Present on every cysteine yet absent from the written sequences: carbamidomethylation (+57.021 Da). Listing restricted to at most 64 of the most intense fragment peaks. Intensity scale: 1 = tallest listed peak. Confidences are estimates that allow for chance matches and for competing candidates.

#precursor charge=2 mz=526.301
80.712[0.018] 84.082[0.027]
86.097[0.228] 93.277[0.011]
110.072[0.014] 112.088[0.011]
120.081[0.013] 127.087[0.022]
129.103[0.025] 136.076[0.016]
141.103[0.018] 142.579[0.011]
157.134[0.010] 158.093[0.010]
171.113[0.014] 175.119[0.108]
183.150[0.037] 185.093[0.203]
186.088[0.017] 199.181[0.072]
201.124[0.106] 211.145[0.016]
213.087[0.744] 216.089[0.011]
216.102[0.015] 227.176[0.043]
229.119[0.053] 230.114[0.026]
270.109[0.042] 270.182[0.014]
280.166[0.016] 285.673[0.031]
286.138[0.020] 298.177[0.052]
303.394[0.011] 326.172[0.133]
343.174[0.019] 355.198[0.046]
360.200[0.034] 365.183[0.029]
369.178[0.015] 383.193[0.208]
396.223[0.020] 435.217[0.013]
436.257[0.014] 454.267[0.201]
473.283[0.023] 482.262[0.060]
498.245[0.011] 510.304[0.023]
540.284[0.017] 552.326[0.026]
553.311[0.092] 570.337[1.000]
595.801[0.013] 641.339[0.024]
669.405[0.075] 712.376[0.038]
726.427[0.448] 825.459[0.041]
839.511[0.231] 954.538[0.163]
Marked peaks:
y1 175.119
y3 360.200
y4 473.283
y5 570.337
y5^2+ 285.673
y6 669.405
y7 726.427
y8 839.511
y9 954.538
b2 213.087
b3 326.172
b4 383.193
b5 482.262
y1-17 158.093
y3-17 343.174
y5-17 553.311
b4-18 365.183
a2 185.093
a3 298.177
a4 355.198
a5 454.267
int(IG) 171.113
int(PL-28) 183.150
int(GQ) 186.088
int(DI-28) 201.124
int(PL) 211.145
int(DI) 229.119
int(IGV) 270.182
int(DIG) 286.138
int(PLGQ) 396.223
imm. L/I 86.097
imm. R-17 112.088
Peptide candidates: {"PDIGVPLGQR": "99%"}
Theoretical neutral mass: 1050.5822 Da; Neutral mass: 1050.587 Da; Termini: one end was not made by the enzyme

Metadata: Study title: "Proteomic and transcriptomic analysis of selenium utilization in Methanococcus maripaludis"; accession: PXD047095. The origin of the sample is Methanococcus maripaludis. The sample: strain: JJ (DSM 2067); genome: CP026606; material: cells; medium: McSe medium. The proteins underwent trypsin digestion. Mass spectrometer: Q Exactive. Fragmentation method: HCD.